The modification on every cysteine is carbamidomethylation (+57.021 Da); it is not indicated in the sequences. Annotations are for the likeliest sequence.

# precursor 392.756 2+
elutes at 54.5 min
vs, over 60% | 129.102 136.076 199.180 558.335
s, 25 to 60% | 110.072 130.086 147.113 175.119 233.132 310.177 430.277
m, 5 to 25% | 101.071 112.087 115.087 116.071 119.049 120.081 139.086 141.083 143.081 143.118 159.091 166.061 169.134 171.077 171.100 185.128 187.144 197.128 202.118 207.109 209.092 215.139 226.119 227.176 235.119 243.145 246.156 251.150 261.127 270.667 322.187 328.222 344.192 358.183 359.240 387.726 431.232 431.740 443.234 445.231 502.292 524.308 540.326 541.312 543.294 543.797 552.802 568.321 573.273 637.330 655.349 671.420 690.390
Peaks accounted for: 175.119 (y1 +R), 246.156 (y2 +A), 359.240 (y3 +I), 430.277 (y4 +A), 558.335 (y5 +Q), 671.420 (y6 +L), 227.176 (b2 +LL), 541.312 (y5-NH3), 199.180 (a2), 101.071 (imm. Q), 112.087 (imm. R-NH3)
Proposed sequence: LLQAIAR 98%
Elemental formula: C35H65N11O9
Monoisotopic mass: 783.4967 Da
Intensity explained: 28%
Cleavages seen: 6 of 6
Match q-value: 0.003
Precursor neutral mass: 783.497 Da

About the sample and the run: The sample material stems from Mus musculus. Experimental condition: genotype: wild type; material: kidney; extract: integral membrane fraction (carbonate-extracted); time: adult. Digested with trypsin.